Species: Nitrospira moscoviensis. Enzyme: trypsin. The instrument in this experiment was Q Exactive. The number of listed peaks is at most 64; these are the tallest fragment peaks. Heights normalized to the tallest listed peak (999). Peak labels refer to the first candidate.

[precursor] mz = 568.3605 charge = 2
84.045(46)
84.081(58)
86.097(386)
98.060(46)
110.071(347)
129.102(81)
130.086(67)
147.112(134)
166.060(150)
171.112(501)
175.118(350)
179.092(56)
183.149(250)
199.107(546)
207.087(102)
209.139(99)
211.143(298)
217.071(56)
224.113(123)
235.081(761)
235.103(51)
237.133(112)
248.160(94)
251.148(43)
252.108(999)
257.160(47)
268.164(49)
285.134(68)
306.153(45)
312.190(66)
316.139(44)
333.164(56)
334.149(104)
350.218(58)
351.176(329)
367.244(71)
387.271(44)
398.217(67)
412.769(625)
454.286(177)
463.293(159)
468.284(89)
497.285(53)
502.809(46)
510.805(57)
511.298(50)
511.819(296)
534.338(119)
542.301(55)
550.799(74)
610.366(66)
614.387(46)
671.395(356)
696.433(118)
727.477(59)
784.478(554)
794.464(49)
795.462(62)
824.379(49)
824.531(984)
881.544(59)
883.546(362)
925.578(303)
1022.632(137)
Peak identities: 824.531 [y7] | 412.769 [y7^2] | 86.097 [immonium L/I] | 925.578 [y8] | 211.143 [b2] | 511.819 [y9^2] | 183.149 [a2] | 454.286 [y8-H2O^2] | 463.293 [y8^2] | 1022.632 [y9] | 147.112 [y1] | 248.160 [y2] | 129.102 [y1-H2O] | 367.244 [int. PLR] | 130.086 [y1-NH3] | 312.190 [b3] | 727.477 [y6] | 84.081 [immonium K-NH3] | 502.809 [y9-H2O^2]
Top hit: IPTPLRPLTK (confidence 0.99)
Share of listed intensity explained: 36%
Backbone bonds with an ion: 6 of 9
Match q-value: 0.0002
Protein match: Molybdopterin synthase sulfur carrier subunit (NITMOv2_2400, A0A0K2GCY2)
Residues: 6-15
Protein's organism: Nitrospira moscoviensis
Residues the ladder does not order: L5-L8
Probable co-eluting peptide: NHVIHFLVR (2+, m/z 567.83): 175.118 [y1] | 252.108 [b2] | 351.176 [b3] | 387.271 [y3] | 534.338 [y4] | 671.395 [y5] | 784.478 [y6] | 883.546 [y7]